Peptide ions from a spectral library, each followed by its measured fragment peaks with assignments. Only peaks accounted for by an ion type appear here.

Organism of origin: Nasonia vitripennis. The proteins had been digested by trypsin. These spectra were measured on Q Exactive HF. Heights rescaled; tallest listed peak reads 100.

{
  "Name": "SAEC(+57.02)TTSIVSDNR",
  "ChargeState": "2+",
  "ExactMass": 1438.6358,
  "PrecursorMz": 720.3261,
  "mz": [102.055,131.081,133.043,159.076,175.119,244.073,262.084,270.107,272.068,288.118,289.161,290.079,404.186,448.146,491.219,590.288,703.374,790.403,891.452,974.485,992.498,1152.526],
  "intensity": [16,38,18,55,24,7,9,7,7,32,63,21,13,11,66,100,49,84,86,7,73,44],
  "assignment": ["immonium E","a2","immonium C(cam)","b2","y1","internal-C(+57.02)T-H2O","internal-C(+57.02)T","b3-H2O","internal-EC(+57.02)-H2O","b3","y2","internal-EC(+57.02)","y3","b4","y4","y5","y6","y7","y8","y9-H2O","y9","y10"]
}
ID confidence: 99%

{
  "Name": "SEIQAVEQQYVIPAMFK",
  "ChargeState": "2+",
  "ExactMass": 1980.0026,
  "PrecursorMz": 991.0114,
  "mz": [136.076,147.113,169.097,171.113,189.087,200.103,217.082,242.149,257.124,294.181,299.171,300.136,313.187,330.165,391.197,425.221,428.213,440.213,447.207,458.223,496.258,511.250,512.237,529.261,593.311,600.338,610.323,628.329,706.396,757.371,805.465,885.431,968.529,1013.485,1079.559,1096.585,1176.554,1207.626,1224.646,1336.671,1353.687,1452.758,1523.798],
  "intensity": [3,4,5,2,4,4,18,12,2,10,4,6,6,9,2,10,2,3,7,6,4,7,3,17,100,2,3,8,19,3,7,2,10,4,3,6,4,4,6,3,16,8,7],
  "assignment": ["immonium Y","y1","internal-PA","internal-AV","a2","internal-QA","b2","internal-IQ","internal-QQ","y2","internal-QAV","internal-PAM","internal-IQA","b3","internal-QYV","y3","internal-QAVE","b4-H2O","internal-PAMF","b4","y4","b5-H2O","b5-NH3","b5","y5","a6","b6-H2O","b6","y6","b7","y7","b8","y8","b9","y9-NH3","y9","b10","y10-NH3","y10","y11-NH3","y11","y12","y13"]
}
ID confidence: 99%

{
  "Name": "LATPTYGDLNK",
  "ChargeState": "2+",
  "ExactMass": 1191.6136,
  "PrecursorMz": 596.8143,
  "mz": [84.081,86.097,129.102,130.086,136.076,147.113,157.133,171.113,173.092,181.098,185.128,199.108,201.123,229.117,261.155,286.176,374.239,454.228,489.269,495.745,504.750,531.264,546.288,709.351,792.389,810.394,907.450,1008.501,1079.536],
  "intensity": [11,53,44,5,13,25,43,16,18,9,100,22,15,6,12,28,14,50,4,29,19,10,25,39,5,41,82,15,4],
  "assignment": ["immonium K-NH3","immonium L/I","y1-H2O","y1-NH3","immonium Y","y1","a2","internal-TP-CO","internal-AT","internal-TP-H2O","b2","internal-TP","internal-DL-CO","internal-DL","y2","b3","y3","y8(2+)","y4","y9-H2O(2+)","y9(2+)","y10-H2O(2+)","y5","y6","y7-H2O","y7","y8","y9","y10"]
}
ID confidence: 99%

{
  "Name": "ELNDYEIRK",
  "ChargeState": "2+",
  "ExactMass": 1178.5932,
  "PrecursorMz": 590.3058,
  "mz": [84.045,84.081,86.097,87.056,102.055,129.102,130.086,136.075,147.112,215.139,225.123,230.076,243.133,303.213,339.165,354.705,412.217,416.297,454.191,469.240,525.783,545.341,581.299,708.402,823.430,919.457,920.452,937.472],
  "intensity": [10,20,37,9,14,43,10,30,17,100,23,12,20,16,16,7,6,24,19,24,12,29,60,47,33,12,16,63],
  "assignment": ["immonium E-H2O","immonium K-NH3","immonium L/I","immonium N","a1","y1-H2O","y1-NH3","immonium Y","y1","a2","b2-H2O","internal-ND","b2","y2","b3-H2O","y5(2+)","y6(2+)","y3","b4-H2O","y7(2+)","y8(2+)","y4","prec-H2O(2+)","y5","y6","y7-H2O","y7-NH3","y7"]
}
ID confidence: 99%

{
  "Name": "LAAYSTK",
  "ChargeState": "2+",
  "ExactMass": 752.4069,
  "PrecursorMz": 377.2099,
  "mz": [74.061,84.081,86.097,129.102,130.086,136.076,143.081,147.113,157.133,171.076,185.128,189.087,207.113,230.150,235.107,248.160,306.145,335.191,498.256,551.286,569.292,640.329],
  "intensity": [2,6,100,9,3,8,4,8,38,1,22,2,4,2,3,11,2,14,7,2,26,17],
  "assignment": ["immonium T","immonium K-NH3","immonium L/I","y1-H2O","y1-NH3","immonium Y","internal-AA","y1","a2","internal-ST-H2O","b2","internal-ST","internal-AY-CO","y2-H2O","internal-AY","y2","internal-AAY","y3","y4","y5-H2O","y5","y6"]
}
ID confidence: 99%

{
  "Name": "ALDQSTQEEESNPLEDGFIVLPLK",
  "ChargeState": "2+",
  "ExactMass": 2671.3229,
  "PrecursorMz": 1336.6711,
  "mz": [183.148,185.128,211.143,244.093,260.196,299.133,300.153,357.249,428.210,455.213,470.332,515.241,569.399,598.276,616.295,682.484,726.333,727.321,744.358,855.371,856.374,873.394,886.576,1001.608,1114.457,1130.649,1131.463,1200.494,1218.505,1243.723,1314.550,1332.550,1340.782,1454.830,1541.850,1670.903,1782.906,1799.952,1910.940,1911.970,1928.992,2039.984,2057.028,2158.061,2245.096],
  "intensity": [8,7,11,9,6,3,6,100,8,3,53,9,21,6,5,16,5,3,9,3,6,13,22,18,3,15,7,3,3,3,8,9,75,18,26,18,3,20,5,3,18,6,6,8,5],
  "assignment": ["internal-PL-CO","b2","internal-PL","internal-DQ","y2","internal-SNP","b3","y3","b4","internal-PLED","y4","b5","y5","b6-H2O","b6","y6","b7-H2O","b7-NH3","b7","b8-H2O","b8-NH3","b8","y8","y9","b10-NH3","y10","b10","b11-H2O","b11","y11","b12-H2O","b12","y12","y13","y14","y15","y16-NH3","y16","y17-H2O","y17-NH3","y17","y18-NH3","y18","y19","y20"]
}
ID confidence: 99%